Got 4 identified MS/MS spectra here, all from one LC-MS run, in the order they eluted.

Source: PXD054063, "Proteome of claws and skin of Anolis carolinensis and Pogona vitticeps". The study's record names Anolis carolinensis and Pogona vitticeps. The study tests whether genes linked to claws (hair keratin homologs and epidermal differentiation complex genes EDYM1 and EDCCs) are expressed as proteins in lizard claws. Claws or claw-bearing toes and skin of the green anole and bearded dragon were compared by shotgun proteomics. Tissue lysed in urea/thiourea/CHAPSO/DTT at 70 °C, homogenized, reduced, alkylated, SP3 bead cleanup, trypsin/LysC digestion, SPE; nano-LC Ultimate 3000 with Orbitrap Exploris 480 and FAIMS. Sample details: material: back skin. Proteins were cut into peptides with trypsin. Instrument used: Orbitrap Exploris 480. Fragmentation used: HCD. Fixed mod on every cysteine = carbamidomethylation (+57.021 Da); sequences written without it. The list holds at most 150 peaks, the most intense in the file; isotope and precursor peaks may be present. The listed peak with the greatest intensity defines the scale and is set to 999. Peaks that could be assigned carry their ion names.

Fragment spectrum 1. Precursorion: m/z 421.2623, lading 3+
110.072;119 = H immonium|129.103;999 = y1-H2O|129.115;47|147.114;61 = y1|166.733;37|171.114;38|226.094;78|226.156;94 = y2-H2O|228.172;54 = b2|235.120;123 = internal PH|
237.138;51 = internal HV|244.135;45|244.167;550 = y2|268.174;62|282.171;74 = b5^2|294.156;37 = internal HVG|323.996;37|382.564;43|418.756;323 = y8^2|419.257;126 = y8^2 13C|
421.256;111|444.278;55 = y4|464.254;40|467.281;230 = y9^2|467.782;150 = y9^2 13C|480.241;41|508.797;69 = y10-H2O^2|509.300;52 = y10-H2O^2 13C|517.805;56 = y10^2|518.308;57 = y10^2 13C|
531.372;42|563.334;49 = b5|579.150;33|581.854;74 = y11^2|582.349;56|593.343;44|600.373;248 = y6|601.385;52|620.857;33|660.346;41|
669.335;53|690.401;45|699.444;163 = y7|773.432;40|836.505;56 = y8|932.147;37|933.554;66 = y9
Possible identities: {"VKTPHVGVSLPK": 0.99}
Intensity explained: 79%
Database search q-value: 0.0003

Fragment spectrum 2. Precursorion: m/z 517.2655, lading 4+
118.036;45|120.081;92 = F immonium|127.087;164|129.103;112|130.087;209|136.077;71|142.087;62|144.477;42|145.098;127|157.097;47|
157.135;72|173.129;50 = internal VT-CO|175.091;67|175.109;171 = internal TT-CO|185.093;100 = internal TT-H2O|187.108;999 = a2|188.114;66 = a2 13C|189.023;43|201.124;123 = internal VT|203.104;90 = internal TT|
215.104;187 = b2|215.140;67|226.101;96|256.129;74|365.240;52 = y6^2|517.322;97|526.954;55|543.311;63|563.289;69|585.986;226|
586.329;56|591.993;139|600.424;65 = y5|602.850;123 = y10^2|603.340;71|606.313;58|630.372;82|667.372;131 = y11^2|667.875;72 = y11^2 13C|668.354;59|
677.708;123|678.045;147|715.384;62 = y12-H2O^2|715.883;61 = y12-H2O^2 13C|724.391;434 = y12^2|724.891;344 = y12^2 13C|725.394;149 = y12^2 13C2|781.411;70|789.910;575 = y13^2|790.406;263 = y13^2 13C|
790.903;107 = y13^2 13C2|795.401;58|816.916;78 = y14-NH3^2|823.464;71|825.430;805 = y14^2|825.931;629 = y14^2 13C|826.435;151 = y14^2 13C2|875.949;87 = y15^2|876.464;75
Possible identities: {"DVTTAMNEGRFDEALKLR": 0.99}
Intensity explained: 68%
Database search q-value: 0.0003

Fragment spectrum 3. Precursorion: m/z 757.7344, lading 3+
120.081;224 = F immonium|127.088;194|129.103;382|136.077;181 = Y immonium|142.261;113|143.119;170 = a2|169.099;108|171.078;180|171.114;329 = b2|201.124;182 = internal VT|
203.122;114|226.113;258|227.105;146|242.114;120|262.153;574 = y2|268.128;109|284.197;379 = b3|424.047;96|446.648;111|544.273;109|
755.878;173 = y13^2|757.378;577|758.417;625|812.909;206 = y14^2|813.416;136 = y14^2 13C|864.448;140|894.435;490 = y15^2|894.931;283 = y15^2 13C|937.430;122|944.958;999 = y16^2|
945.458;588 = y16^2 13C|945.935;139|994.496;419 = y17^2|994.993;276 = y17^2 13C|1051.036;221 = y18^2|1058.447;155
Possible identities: {"VALVTYNSEVTTEIRFADSR": 0.90}
Intensity explained: 61%
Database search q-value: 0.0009

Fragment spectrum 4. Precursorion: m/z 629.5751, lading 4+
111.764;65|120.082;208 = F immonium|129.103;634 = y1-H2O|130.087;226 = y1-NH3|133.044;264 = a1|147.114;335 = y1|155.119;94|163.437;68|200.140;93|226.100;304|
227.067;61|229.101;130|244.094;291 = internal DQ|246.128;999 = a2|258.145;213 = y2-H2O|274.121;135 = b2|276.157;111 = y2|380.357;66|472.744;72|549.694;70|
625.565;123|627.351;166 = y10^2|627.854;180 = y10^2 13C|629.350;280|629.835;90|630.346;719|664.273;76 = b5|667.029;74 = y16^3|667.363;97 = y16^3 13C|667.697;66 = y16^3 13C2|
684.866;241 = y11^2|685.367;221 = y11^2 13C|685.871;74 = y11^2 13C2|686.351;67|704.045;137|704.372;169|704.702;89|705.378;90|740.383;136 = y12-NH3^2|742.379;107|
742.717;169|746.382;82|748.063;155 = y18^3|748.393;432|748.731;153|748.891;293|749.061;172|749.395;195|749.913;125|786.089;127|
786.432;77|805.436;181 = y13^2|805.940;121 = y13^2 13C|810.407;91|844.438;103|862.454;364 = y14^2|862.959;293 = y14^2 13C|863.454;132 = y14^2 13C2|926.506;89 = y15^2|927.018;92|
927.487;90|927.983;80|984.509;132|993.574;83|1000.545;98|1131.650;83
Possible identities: {"CLDQFKNLQDFLTRFEALEK": 0.90}
Intensity explained: 52%
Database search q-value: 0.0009